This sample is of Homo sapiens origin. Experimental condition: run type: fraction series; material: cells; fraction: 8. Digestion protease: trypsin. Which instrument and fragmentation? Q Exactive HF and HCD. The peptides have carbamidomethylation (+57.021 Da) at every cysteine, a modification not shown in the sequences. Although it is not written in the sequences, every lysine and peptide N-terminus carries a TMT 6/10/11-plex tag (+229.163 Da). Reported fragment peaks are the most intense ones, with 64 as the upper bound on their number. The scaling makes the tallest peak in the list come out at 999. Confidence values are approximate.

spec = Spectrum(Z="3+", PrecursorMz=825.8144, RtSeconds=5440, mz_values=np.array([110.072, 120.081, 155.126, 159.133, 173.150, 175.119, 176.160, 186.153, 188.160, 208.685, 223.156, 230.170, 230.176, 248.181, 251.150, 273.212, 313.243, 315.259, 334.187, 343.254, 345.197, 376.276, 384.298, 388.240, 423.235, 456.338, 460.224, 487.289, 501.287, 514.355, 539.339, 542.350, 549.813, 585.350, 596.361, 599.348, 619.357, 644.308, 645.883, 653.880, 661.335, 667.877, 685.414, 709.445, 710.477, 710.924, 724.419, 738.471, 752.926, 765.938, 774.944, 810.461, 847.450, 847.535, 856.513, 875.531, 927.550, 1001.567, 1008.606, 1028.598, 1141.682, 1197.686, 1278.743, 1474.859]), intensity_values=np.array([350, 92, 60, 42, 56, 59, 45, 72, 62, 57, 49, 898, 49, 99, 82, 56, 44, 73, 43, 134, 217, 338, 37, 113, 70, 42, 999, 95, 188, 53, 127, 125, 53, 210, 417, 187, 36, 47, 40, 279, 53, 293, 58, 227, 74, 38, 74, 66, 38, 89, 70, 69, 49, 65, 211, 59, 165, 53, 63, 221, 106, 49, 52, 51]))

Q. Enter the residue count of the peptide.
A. Number of residues: 16.

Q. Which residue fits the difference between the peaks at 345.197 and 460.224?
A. Measured gap 115.027 versus residue mass 115.027: a match to aspartate (D).

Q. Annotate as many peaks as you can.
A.
mz,ion
110.07,imm. H
120.08,imm. F
223.16,HL-CO internal
230.17,cleaved tag
251.15,HL internal
334.19,PVH internal
345.20,b1
376.28,y1
423.24,HLTA internal
460.22,b2
501.29,b5++
539.34,y2
542.35,PSK internal
549.81,b6++
596.36,y3
599.35,b7++
619.36,PVHLTA internal
644.31,b4
667.88,b8++
709.45,y4
724.42,b9++
738.47,PSKPV internal
765.94,b10-H2O++
774.94,b10++
810.46,b11++
856.51,y5
875.53,PSKPVH internal
927.55,y6
1001.57,b5
1008.61,y14++
1028.60,y7
1141.68,y8
1197.69,b7
1278.74,y9
1474.86,y11

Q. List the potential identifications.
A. DDPSKPVHLTAFLGYK (prob. 0.99)

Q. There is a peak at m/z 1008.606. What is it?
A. Ion: y14++. m/z: 1008.606. Corresponds to the last 14 residues (PSKPVHLTAFLGYK), charge 2+.

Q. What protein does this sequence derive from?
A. Large ribosomal subunit protein uL3 (RPL3, P39023), residues 35 to 50.

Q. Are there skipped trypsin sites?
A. No site was missed.